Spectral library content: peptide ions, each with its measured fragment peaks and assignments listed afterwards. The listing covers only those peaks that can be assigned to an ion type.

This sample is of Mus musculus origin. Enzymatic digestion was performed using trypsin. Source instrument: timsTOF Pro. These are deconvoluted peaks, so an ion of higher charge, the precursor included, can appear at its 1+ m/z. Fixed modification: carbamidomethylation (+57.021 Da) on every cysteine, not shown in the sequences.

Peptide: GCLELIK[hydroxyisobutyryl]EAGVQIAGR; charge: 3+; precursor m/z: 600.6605
303.179 <27>(y3) 356.217 <15>(int LEL)
416.264 <44>(y4) 441.304 <12>(int LIK[hydroxyisobutyryl])
450.749 <10>(b7(2+)) 527.289 <21>(y5-NH3)
528.305 <9>(y14(3+)) 544.319 <48>(y5)
555.255 <14>(b5-H2O) 570.351 <15>(int ELIK[hydroxyisobutyryl])
573.267 <33>(b5) 605.354 <10>(y11-H2O(2+))
614.359 <24>(y11(2+)) 643.387 <12>(y6)
658.360 <28>(a6) 662.391 <14>(y12-NH3(2+))
670.897 <9>(y12(2+)) 686.354 <58>(b6)
700.408 <83>(y7) 771.445 <75>(y8)
900.487 <100>(b7) 1029.524 <9>(b8)
1114.619 <51>(y10) 1469.838 <24>(y13)
Probability: 90%

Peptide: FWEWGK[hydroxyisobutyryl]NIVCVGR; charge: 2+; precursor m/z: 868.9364
306.160 <2>(a2) 331.215 <2>(y3)
334.154 <5>(b2) 463.195 <7>(b3)
590.308 <5>(y5) 649.284 <2>(b4)
703.386 <2>(y6) 706.301 <1>(b5)
817.429 <5>(y7) 920.429 <4>(b6)
1031.564 <4>(y8) 1088.588 <10>(y9)
1147.558 <4>(b8) 1246.624 <2>(b9)
1274.676 <8>(y10) 1403.730 <1>(y11)
1736.861 <100>(precursor)
Probability: 90%

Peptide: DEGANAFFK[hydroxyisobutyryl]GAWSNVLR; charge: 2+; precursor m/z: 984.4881
387.271 <1>(y3) 487.178 <2>(b5)
501.316 <2>(y4) 541.187 <3>(b6-NH3)
558.215 <8>(b6) 588.346 <9>(y5)
677.287 <1>(a7) 687.268 <1>(b7-H2O)
688.258 <4>(b7-NH3) 705.283 <8>(b7)
774.426 <11>(y6) 835.326 <3>(b8-NH3)
845.465 <5>(y7) 852.353 <6>(b8)
902.485 <24>(y8) 1049.459 <3>(b9-NH3)
1066.485 <7>(b9) 1116.618 <10>(y9)
1194.544 <2>(b11) 1263.686 <9>(y10)
1410.755 <4>(y11) 1481.800 <1>(y12)
1595.834 <4>(y13) 1666.868 <1>(y14)
1723.894 <3>(y15) 1967.965 <100>(precursor)
Probability: 90%